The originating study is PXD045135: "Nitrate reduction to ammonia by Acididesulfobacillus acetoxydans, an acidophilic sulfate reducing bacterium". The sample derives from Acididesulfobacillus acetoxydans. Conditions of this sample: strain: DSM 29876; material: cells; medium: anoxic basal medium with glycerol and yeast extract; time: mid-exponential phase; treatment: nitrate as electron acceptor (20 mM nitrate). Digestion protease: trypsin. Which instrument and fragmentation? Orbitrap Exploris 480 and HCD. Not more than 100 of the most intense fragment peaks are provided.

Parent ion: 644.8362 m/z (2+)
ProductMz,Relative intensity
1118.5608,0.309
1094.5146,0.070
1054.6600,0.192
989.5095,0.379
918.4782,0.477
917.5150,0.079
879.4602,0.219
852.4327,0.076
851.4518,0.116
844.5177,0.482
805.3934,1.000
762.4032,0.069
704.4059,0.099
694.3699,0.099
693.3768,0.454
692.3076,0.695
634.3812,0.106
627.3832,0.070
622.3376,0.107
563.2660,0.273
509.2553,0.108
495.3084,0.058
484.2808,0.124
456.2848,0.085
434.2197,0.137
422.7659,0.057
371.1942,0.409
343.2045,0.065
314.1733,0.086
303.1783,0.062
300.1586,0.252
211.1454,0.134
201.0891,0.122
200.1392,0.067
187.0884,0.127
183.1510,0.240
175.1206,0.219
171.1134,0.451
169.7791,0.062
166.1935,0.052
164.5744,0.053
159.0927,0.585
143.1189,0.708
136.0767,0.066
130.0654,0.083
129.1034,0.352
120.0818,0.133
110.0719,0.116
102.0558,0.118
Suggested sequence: GIEALIEEMGAR [almost certain, 99%]
Modifications: none; Matched intensity: 56%; Protein: DNA ligase (ligA, A0A8S0XZ62); Taxon: Acididesulfobacillus acetoxydans; Measured neutral mass: 1287.658 Da
Fragment assignments:
805.3934	y7
143.1189	a2
692.3076	y6
918.4782	y8
171.1134	b2
371.1942	b4
989.5095	y9
1118.5608	y10
563.2660	y5
300.1586	b3
175.1206	y1
434.2197	y4
484.2808	b5
201.0891	internal EA
102.0558	imm. E
314.1733	internal IEA
456.2848	a5
303.1783	y3
Looks chimeric with: HLSNGLAWPIPITLSVSK [z=3] - b6 622.3376, y6 634.3812, b7 693.3768, y8 844.5177, y10 1054.6600